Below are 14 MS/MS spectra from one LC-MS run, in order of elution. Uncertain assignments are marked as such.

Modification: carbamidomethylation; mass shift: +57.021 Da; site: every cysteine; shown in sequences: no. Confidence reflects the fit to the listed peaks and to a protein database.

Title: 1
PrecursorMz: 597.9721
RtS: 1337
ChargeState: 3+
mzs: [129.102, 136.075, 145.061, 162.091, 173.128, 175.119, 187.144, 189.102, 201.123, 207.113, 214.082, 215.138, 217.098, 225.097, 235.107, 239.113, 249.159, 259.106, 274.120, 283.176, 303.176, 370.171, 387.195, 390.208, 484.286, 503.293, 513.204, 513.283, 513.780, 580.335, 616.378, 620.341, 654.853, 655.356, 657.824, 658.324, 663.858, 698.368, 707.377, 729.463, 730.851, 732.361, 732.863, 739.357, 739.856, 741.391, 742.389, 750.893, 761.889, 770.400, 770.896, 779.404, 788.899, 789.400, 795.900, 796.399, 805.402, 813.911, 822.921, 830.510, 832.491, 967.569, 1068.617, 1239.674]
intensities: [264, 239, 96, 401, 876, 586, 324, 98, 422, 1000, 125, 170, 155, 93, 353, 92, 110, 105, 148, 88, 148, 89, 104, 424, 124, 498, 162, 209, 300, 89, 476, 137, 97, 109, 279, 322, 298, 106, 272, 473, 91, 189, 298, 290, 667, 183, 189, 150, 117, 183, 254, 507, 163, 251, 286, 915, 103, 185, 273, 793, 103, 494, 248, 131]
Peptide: FSGSSSGNTHTLLISGAR
Estimated confidence: 0.75
Fragment ions: 145.061 [SG internal], 173.128 [IS-CO internal], 175.119 [y1], 187.144 [TL-CO internal], 201.123 [IS internal], 207.113 [a2], 215.138 [TL internal], 217.098 [b2-H2O], 235.107 [b2], 239.113 [TH internal], 274.120 [b3-H2O], 303.176 [y3], 390.208 [y4], 484.286 [y9²⁺], 503.293 [y5], 616.378 [y6], 620.341 [y12²⁺], 654.853 [y13-H2O²⁺], 655.356 [y13-NH3²⁺], 663.858 [y13²⁺], 698.368 [y14-H2O²⁺], 707.377 [y14²⁺], 729.463 [y7], 750.893 [y15²⁺], 770.400 [y16-H2O²⁺], 770.896 [y16-NH3²⁺], 779.404 [y16²⁺], 813.911 [y17-H2O²⁺], 822.921 [y17²⁺], 830.510 [y8], 967.569 [y9], 1068.617 [y10], 1239.674 [y12]

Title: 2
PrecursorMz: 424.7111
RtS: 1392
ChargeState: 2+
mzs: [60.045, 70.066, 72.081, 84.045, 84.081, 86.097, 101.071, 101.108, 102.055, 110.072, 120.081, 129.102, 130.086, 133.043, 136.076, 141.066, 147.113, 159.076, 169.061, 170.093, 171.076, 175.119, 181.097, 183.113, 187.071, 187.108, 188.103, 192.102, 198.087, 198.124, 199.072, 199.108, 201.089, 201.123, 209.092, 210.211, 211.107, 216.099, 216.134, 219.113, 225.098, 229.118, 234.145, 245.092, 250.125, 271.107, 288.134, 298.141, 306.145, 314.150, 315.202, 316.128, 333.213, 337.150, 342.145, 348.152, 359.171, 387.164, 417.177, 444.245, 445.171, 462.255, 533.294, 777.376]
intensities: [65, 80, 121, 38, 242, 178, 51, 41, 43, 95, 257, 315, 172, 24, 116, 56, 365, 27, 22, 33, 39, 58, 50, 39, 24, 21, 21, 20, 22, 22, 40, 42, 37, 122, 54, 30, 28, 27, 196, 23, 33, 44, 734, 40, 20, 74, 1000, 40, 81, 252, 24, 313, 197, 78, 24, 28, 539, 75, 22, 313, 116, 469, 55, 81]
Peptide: AD(-18.01)FAEVSK
Estimated confidence: 0.85
Fragment ions: 60.045 [imm(S)], 72.081 [imm(V)], 84.045 [imm(E-H2O)], 84.081 [imm(K-NH3)], 101.108 [imm(K)], 102.055 [imm(E)], 120.081 [imm(F)], 129.102 [y1-H2O], 130.086 [y1-NH3], 141.066 [a2], 147.113 [y1], 169.061 [b2], 187.108 [VS internal], 201.089 [AE internal], 201.123 [EV-CO internal], 211.107 [EV-H2O internal], 216.134 [y2-H2O], 219.113 [FA internal], 229.118 [EV internal], 234.145 [y2], 245.092 [D(-18.01)F internal], 288.134 [a3], 315.202 [y3-H2O], 316.128 [b3], 333.213 [y3], 348.152 [FAE internal], 359.171 [a4], 387.164 [b4], 444.245 [y4-H2O], 445.171 [D(-18.01)FAE internal], 462.255 [y4], 533.294 [y5], 777.376 [y7]

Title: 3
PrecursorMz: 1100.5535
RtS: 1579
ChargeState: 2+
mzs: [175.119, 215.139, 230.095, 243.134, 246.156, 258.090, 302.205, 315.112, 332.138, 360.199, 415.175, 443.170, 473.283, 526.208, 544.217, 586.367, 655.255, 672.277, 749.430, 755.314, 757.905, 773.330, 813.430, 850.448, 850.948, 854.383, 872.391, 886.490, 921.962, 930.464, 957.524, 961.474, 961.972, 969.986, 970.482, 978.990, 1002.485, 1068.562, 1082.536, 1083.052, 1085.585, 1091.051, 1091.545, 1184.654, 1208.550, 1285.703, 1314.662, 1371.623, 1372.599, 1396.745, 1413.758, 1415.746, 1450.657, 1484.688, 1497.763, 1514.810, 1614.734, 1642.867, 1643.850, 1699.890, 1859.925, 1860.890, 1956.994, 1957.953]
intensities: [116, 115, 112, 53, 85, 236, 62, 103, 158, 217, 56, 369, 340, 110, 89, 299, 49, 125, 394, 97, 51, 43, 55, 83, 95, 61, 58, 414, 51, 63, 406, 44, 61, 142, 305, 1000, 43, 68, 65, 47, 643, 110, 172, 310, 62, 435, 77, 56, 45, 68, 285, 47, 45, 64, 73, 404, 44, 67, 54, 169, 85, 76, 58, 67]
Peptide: ELPCGQTQTVQAHYILNAR picked at isotope +1
Estimated confidence: 0.99
Fragment ions: 175.119 [y1], 215.139 [a2], 230.095 [PC-CO internal], 243.134 [b2], 246.156 [y2], 258.090 [PC internal], 315.112 [PCG internal], 360.199 [y3], 443.170 [PCGQ internal], 473.283 [y4], 544.217 [PCGQT internal], 586.367 [y5], 672.277 [PCGQTQ internal], 749.430 [y6], 757.905 [y13²⁺], 813.430 [y14-NH3²⁺], 850.448 [y15²⁺], 850.948 [y15²⁺ iso1], 886.490 [y7], 930.464 [y16²⁺], 957.524 [y8], 969.986 [y17-H2O²⁺], 970.482 [y17-NH3²⁺], 978.990 [y17²⁺], 1068.562 [y9-NH3], 1085.585 [y9], 1091.051 [parent-H2O²⁺], 1091.545 [parent-NH3²⁺], 1184.654 [y10], 1285.703 [y11], 1396.745 [y12-NH3], 1413.758 [y12], 1514.810 [y13], 1642.867 [y14], 1699.890 [y15], 1859.925 [y16]

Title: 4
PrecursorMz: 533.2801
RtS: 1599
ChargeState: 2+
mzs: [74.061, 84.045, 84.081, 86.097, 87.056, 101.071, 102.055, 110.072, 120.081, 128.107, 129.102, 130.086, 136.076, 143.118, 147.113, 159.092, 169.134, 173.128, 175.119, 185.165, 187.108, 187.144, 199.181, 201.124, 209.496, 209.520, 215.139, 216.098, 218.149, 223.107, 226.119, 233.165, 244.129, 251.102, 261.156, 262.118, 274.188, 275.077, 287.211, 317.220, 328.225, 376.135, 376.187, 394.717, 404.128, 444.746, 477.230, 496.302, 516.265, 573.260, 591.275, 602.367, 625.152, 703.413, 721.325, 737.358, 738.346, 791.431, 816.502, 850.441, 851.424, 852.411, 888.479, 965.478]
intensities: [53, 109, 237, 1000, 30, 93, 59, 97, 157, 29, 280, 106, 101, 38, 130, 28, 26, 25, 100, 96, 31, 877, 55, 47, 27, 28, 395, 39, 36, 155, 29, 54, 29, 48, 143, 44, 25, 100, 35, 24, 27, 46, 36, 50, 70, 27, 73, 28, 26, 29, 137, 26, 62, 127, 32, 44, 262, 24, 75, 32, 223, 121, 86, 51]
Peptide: TLIFNTNS(+27.99)K
Estimated confidence: 0.90
Fragment ions: 74.061 [a1], 84.081 [imm(K-NH3)], 86.097 [imm(L/I)], 87.056 [imm(N)], 120.081 [imm(F)], 129.102 [y1-H2O], 130.086 [y1-NH3], 147.113 [y1], 187.144 [a2], 215.139 [b2], 216.098 [NT internal], 244.129 [y2-H2O], 262.118 [FN internal], 328.225 [b3], 376.187 [y3], 477.230 [y4], 573.260 [y5-H2O], 591.275 [y5], 721.325 [y6-NH3], 738.346 [y6], 851.424 [y7]

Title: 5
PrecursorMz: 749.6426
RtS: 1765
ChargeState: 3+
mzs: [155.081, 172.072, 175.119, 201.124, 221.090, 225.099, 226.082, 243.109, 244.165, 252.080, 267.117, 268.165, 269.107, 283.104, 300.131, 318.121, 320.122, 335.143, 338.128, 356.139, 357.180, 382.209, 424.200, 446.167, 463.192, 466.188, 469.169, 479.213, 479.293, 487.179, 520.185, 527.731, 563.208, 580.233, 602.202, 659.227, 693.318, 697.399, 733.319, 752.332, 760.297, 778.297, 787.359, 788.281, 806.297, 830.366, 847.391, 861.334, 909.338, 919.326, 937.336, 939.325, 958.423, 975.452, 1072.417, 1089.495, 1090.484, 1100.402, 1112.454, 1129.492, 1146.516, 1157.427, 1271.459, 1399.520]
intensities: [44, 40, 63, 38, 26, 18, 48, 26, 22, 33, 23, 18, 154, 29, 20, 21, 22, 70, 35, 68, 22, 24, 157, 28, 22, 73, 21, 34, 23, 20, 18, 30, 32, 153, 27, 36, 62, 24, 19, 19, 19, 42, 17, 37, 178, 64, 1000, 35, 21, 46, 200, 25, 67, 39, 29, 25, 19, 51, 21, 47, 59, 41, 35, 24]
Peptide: MHSMN(+0.98)GFMYGNQPGLNMCR picked at isotope +1
Estimated confidence: 0.90
Fragment ions: 155.081 [PG internal], 172.072 [GN internal], 175.119 [y1], 221.090 [YG internal], 225.099 [HS internal], 243.109 [NQ internal], 268.165 [PGL internal], 269.107 [b2], 300.131 [GNQ internal], 318.121 [y2-NH3], 320.122 [N(+0.98)GF internal], 338.128 [b3-H2O], 356.139 [b3], 382.209 [PGLN internal], 424.200 [y7²⁺], 463.192 [YGNQ internal], 466.188 [y3], 469.169 [b8²⁺], 487.179 [b4], 563.208 [y4-NH3], 580.233 [y4], 602.202 [b5], 659.227 [b6], 693.318 [y5], 733.319 [y6-NH3], 778.297 [a7], 788.281 [b7-H2O], 806.297 [b7], 830.366 [y7-NH3], 847.391 [y7], 909.338 [a8], 919.326 [b8-H2O], 937.336 [b8], 958.423 [y8-NH3], 975.452 [y8], 1089.495 [y9], 1100.402 [b9], 1129.492 [y10-NH3], 1146.516 [y10], 1157.427 [b10], 1271.459 [b11], 1399.520 [b12]

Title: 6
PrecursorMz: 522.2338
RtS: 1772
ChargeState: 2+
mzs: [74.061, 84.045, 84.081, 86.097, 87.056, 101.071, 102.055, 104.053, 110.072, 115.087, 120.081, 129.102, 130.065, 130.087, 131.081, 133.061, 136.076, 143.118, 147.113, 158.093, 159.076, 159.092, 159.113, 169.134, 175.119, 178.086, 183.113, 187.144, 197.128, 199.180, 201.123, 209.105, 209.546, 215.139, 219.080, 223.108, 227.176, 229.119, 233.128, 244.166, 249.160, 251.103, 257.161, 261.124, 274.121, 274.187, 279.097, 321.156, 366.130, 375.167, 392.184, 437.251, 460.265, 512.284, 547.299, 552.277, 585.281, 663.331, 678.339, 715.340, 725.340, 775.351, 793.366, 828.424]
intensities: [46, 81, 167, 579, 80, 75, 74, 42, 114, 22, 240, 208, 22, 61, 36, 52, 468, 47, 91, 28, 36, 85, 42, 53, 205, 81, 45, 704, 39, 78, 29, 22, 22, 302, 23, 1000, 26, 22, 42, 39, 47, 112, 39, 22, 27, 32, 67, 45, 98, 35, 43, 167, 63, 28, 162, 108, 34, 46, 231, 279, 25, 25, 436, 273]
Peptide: SYDMSWVR
Estimated confidence: 0.99
Fragment ions: 104.053 [imm(M)], 136.076 [imm(Y)], 158.093 [y1-NH3], 159.092 [imm(W)], 175.119 [y1], 223.108 [a2], 251.103 [b2], 257.161 [y2-NH3], 274.187 [y2], 366.130 [b3], 460.265 [y3], 547.299 [y4], 678.339 [y5], 775.351 [y6-H2O], 793.366 [y6]

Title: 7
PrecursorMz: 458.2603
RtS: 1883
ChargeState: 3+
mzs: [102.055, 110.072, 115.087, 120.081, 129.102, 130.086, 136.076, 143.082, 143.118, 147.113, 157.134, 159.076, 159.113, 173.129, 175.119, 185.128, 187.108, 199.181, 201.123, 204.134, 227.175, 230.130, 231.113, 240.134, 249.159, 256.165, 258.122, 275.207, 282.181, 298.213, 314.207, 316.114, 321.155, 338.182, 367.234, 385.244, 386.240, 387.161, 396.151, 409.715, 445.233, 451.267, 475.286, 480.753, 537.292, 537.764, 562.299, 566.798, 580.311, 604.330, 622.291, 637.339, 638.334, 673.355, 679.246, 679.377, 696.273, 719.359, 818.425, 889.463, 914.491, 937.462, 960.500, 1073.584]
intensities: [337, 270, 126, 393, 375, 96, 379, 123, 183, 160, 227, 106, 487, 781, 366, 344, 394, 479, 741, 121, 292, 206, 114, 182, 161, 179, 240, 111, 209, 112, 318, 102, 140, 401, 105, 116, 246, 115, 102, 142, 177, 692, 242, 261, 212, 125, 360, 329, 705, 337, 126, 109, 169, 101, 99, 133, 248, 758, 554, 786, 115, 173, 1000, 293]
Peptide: VSLLAAVDEAT(+27.99)KK
Estimated confidence: 0.90
Fragment ions: 102.055 [imm(E)], 129.102 [y1-H2O], 130.086 [y1-NH3], 147.113 [y1], 159.113 [a2], 187.108 [b2], 256.165 [LAA internal], 275.207 [y2], 282.181 [b3-H2O], 298.213 [LLA internal], 314.207 [SLL internal], 316.114 [DEA internal], 385.244 [SLLA internal], 386.240 [y3-H2O], 409.715 [y7²⁺], 445.233 [y8²⁺], 475.286 [y4], 480.753 [y9²⁺], 537.292 [y10²⁺], 604.330 [y5], 719.359 [y6], 818.425 [y7], 889.463 [y8], 960.500 [y9], 1073.584 [y10]

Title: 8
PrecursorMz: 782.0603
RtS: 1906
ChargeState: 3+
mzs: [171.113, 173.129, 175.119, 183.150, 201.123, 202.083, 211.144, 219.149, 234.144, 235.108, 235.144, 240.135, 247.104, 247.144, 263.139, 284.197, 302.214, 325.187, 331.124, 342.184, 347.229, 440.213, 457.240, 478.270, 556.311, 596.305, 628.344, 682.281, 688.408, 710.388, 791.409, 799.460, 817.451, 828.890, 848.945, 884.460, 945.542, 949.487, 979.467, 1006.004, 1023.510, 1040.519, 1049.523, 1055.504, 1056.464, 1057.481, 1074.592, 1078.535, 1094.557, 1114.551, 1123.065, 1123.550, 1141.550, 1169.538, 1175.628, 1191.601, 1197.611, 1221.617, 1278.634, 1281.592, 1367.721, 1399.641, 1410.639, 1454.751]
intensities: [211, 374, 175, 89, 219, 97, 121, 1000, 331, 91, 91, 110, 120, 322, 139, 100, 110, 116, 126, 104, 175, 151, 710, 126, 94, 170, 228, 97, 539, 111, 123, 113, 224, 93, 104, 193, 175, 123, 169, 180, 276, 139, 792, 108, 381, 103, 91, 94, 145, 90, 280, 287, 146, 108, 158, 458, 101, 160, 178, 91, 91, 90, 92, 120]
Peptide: no confident match

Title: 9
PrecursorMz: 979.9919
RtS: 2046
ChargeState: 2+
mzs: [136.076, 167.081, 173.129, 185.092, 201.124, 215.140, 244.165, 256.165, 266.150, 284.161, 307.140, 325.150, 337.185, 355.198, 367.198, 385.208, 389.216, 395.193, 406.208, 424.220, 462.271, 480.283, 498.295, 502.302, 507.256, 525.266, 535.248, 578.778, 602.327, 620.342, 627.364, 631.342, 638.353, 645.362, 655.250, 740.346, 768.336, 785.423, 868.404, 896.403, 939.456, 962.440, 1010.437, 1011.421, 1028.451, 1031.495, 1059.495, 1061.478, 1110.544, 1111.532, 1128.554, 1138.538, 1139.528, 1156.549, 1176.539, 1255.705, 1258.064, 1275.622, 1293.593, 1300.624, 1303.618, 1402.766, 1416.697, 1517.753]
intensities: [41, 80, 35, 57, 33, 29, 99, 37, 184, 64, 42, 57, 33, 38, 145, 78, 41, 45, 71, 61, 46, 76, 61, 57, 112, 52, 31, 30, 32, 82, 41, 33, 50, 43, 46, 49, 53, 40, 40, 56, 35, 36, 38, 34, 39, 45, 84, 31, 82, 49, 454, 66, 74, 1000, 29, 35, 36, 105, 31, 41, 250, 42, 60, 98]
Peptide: SAPSVTLFPPSS(+27.99)EELGANK
Estimated confidence: 0.85
Fragment ions: 167.081 [PS-H2O internal], 173.129 [VT-CO internal], 185.092 [PS internal], 201.124 [VT internal], 215.140 [TL internal], 266.150 [PSV-H2O internal], 284.161 [PSV internal], 325.150 [b4-H2O], 355.198 [APSV internal], 385.208 [PSVT internal], 389.216 [y4], 424.220 [b5-H2O], 498.295 [PSVTL internal], 502.302 [y5], 525.266 [b6-H2O], 578.778 [y11²⁺], 631.342 [y6], 638.353 [b7-H2O], 645.362 [PSVTLF internal], 785.423 [b8-H2O], 962.440 [y9], 1059.495 [y10], 1138.538 [y11-H2O], 1139.528 [y11-NH3], 1156.549 [y11], 1303.618 [y12], 1416.697 [y13], 1517.753 [y14]

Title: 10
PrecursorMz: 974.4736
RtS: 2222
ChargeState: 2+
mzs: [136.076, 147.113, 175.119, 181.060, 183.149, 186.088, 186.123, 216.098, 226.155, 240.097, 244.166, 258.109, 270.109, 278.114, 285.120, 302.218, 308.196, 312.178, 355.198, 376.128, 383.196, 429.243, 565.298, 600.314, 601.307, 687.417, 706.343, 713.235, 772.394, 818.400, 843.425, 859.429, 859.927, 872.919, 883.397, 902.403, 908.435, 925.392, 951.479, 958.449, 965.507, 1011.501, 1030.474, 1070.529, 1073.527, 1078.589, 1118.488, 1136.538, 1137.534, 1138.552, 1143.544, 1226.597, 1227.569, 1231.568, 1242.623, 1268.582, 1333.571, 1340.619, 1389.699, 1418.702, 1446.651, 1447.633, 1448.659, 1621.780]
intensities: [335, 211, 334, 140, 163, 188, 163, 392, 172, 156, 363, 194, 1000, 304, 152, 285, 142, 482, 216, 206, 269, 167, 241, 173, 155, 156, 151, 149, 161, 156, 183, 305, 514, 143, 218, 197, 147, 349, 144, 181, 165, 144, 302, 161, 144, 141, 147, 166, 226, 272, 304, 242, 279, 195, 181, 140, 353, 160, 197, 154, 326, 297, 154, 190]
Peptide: NVDGTAFVIFGVQDGDHR picked at isotope +1
Estimated confidence: 0.85
Fragment ions: 175.119 [y1], 186.123 [a2], 312.178 [y2], 772.394 [y14-H2O²⁺], 883.397 [y8], 908.435 [y17-NH3²⁺], 1030.474 [y9], 1143.544 [y10], 1242.623 [y11], 1389.699 [y12]

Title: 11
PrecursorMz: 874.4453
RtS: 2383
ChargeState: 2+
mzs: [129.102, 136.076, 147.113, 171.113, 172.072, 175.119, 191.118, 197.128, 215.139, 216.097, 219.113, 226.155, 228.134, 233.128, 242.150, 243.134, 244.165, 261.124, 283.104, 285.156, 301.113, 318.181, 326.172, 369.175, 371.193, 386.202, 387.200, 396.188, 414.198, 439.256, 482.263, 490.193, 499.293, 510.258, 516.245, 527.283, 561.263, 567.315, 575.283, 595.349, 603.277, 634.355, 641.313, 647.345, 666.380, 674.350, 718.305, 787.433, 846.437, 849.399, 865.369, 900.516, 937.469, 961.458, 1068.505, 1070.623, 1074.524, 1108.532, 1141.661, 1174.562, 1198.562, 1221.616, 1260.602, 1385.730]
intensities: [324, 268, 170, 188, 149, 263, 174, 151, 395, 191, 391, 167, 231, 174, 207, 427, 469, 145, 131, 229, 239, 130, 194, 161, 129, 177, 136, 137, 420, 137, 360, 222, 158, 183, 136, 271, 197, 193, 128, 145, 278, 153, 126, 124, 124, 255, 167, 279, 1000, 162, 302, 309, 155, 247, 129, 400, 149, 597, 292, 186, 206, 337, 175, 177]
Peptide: IEGNLIFDPN(+0.98)NYLPK
Estimated confidence: 0.95
Fragment ions: 129.102 [y1-H2O], 136.076 [imm(Y)], 147.113 [y1], 215.139 [a2], 226.155 [y2-H2O], 243.134 [b2], 244.165 [y2], 283.104 [EGN-H2O internal], 285.156 [GNL internal], 301.113 [EGN internal], 386.202 [a4], 396.188 [b4-H2O], 414.198 [b4], 490.193 [PN(+0.98)NY internal], 510.258 [b5-NH3], 527.283 [b5], 603.277 [PN(+0.98)NYL internal], 634.355 [y5], 787.433 [b7], 846.437 [y7], 961.458 [y8], 1108.532 [y9], 1221.616 [y10]

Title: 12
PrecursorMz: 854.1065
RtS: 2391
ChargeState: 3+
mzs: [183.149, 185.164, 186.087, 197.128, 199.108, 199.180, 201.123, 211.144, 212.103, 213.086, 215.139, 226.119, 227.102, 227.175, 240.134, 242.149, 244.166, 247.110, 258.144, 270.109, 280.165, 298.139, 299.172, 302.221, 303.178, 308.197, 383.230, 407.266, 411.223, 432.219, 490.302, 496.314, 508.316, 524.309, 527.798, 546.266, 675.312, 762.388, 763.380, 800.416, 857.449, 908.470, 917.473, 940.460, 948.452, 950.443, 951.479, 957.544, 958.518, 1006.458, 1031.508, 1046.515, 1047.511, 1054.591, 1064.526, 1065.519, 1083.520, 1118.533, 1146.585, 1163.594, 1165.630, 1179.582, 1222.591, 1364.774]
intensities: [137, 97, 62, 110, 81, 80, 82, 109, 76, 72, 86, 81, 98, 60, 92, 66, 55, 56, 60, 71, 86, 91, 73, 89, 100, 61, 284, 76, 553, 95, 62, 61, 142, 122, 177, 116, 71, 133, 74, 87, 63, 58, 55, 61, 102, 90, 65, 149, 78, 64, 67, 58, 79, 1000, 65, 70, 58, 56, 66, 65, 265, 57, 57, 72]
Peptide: LMVS(+27.99)LSSFVAFKFTEWLGEGAGR
Estimated confidence: 0.15
Not ruled out: LMVSLS(+27.99)SFVAFKFTEWLGEGAGR (0.10); (+27.99)-LMVSLSSFVAFKFTEWLGEGAGR (0.10)
Localization is not certain.
Fragment ions, assuming the first: 303.178 [y3], 546.266 [y6], 951.479 [b16²⁺], 1222.591 [y11]

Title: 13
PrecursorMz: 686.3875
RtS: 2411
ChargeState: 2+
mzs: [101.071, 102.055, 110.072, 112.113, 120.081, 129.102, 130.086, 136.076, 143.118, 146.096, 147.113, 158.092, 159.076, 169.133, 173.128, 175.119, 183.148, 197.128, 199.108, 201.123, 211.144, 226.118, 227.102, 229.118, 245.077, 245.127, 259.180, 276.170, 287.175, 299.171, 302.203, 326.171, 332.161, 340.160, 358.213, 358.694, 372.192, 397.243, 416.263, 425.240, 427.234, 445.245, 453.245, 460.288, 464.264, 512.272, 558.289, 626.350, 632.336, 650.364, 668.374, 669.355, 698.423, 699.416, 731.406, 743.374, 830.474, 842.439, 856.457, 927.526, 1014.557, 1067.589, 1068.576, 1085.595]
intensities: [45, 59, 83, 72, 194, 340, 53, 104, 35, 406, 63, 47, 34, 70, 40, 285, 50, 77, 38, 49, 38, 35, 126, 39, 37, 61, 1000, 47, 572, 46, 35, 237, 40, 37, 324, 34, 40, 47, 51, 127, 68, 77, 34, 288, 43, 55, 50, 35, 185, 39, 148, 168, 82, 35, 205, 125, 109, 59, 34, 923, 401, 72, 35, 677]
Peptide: (+26.02)-LFASPVVSELQR
Estimated confidence: 0.65
Fragment ions: 101.071 [imm(Q)], 102.055 [imm(E)], 112.113 [a1], 120.081 [imm(F)], 158.092 [y1-NH3], 159.076 [AS internal], 169.133 [PV-CO internal], 175.119 [y1], 197.128 [PV internal], 259.180 [a2], 287.175 [b2], 358.213 [b3], 416.263 [y3], 427.234 [b4-H2O], 445.245 [b4], 464.264 [y8²⁺], 512.272 [PVVSE internal], 632.336 [y5], 731.406 [y6], 830.474 [y7], 927.526 [y8], 1014.557 [y9], 1067.589 [y10-H2O], 1068.576 [y10-NH3], 1085.595 [y10]

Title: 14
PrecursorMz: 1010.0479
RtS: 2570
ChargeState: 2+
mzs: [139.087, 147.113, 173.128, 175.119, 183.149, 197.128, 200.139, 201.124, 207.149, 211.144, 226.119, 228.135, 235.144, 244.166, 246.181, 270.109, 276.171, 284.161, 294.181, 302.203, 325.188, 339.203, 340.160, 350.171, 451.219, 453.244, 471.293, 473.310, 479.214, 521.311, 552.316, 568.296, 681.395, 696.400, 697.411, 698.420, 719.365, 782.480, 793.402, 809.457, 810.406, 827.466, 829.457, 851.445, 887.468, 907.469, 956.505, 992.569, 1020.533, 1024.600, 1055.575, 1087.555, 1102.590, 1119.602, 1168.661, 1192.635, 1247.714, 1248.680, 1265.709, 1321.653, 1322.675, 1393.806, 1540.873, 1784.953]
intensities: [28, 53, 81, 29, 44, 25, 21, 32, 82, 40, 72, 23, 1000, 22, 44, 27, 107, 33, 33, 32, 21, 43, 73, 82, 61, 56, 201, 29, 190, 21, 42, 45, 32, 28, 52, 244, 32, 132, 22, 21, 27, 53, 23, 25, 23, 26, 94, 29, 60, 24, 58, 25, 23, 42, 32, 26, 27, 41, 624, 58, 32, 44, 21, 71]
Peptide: no peptide assigned

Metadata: The sample derives from Ursus arctos arctos. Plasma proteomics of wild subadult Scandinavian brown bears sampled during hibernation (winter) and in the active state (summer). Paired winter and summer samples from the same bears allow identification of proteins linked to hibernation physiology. EDTA plasma denatured with deoxycholate, reduced, alkylated, 50K MWCO filtration, permeate trypsin digested, StageTip desalted; nanoLC (C18, 60 min gradient) Q Exactive HF, data-dependent top-20 HCD, positive mode. Sample details: material: blood plasma (EDTA); extract: 50K MWCO filter permeate. Digest: trypsin. Spectra were recorded on Q Exactive HF using HCD fragmentation.